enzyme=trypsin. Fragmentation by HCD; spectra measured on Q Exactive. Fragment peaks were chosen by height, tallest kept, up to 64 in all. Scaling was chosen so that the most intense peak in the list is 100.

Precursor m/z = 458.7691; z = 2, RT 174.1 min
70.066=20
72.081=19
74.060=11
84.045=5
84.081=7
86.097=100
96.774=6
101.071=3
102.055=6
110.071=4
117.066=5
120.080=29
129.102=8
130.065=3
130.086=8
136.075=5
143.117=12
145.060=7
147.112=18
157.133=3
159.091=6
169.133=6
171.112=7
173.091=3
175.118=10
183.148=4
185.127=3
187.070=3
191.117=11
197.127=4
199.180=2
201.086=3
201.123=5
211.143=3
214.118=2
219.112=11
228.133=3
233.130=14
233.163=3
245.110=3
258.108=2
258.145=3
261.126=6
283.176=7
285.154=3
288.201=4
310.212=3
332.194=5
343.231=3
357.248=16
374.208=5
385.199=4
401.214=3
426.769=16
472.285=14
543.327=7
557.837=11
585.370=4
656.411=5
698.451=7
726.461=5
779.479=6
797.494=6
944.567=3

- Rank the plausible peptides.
  M(ox)LLWPIK, 90%

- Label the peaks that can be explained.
  y1 = 147.112; y3 = 357.248; y4 = 543.327; y5 = 656.411; b2 = 261.126; b3 = 374.208; y1-H2O = 129.102; y1-NH3 = 130.086; b2-CH4SO = 197.127; b3-CH4SO = 310.212; a2 = 233.130; p-CH4SO²⁺ = 426.769; Imm-P = 70.066; Imm-K-NH3 = 84.081; Imm-L/I = 86.097; Imm-W = 159.091
Further peaks fit a co-eluting peptide: SGLGLFANLRPVK/3 at m/z 457.94, with b2 = 145.060; b3 = 258.145; y3 = 343.231; y6 = 726.461; y7 = 797.494; y8 = 944.567